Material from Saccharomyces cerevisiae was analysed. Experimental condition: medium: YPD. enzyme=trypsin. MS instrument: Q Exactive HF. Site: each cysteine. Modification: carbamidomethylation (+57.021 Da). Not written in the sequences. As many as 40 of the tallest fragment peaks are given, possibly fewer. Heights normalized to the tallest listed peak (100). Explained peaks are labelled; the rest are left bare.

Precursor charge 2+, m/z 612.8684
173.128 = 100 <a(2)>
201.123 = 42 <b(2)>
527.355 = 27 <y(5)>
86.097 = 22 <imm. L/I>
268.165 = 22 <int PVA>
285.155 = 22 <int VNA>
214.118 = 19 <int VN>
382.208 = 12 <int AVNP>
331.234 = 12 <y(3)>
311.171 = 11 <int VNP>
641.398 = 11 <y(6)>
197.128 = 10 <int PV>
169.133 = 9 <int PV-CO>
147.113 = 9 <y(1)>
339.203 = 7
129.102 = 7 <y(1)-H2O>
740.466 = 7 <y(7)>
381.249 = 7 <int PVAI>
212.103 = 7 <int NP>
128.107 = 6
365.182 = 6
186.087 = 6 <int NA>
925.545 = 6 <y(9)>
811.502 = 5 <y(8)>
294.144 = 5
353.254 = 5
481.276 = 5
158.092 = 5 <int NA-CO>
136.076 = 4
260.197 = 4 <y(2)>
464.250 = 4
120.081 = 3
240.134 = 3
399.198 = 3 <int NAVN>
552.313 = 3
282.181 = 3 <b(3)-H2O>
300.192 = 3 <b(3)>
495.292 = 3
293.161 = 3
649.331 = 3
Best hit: SIVNAVNPVAIK [99%]
PTMs: none | Theoretical neutral mass: 1223.7238 Da | Matched intensity: 87% | Precursor neutral mass: 1223.722 Da | Specificity: one end was not made by the enzyme